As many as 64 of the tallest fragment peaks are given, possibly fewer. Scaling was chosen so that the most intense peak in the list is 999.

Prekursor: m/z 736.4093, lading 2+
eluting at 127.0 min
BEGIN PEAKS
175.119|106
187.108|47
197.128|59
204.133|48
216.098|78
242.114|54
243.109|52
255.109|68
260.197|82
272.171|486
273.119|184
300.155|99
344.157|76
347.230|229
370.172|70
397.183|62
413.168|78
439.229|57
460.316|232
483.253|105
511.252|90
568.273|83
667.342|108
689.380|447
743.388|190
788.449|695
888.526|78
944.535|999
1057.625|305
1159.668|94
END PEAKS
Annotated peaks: y(2) +LK (260.197); y(3) +S (347.230); y(4) +L (460.316); y(7) +GGD (689.380); y(8) +V (788.449); y(10) +GV (944.535); y(11) +L (1057.625); b(5)-H2O (397.183); b(6)-NH3 (511.252); b(7)-NH3 (568.273); b(8)-NH3 (667.342); int. NT (216.098); int. AGN (243.109); int. GNT-H2O (255.109); int. GNT (273.119); int. AGNT (344.157)
Candidate: AAGNTLGVVGGDLSLK
How sure: high
Mods: none
Chemical formula: C63H110N18O22
Calculated monoisotopic mass: 1470.8042 Da
Explained intensity: 71%
Bond coverage: 7 of 15
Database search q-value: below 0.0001
From protein: Methyl-accepting chemotaxis protein PctA (pctA, G3XD24)
Position in protein: 162-177
Species: Pseudomonas aeruginosa
Order taken from the database: A1-T5, G7-V8, G10-D12, L15-K16

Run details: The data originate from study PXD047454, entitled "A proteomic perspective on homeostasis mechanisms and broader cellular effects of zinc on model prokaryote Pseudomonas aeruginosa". The sample was taken from Pseudomonas aeruginosa PAO1. The sample: material: cells; medium: M9 minimal medium; time: 16 h (mid-log phase). Digestion was done with trypsin. Which instrument? Q Exactive.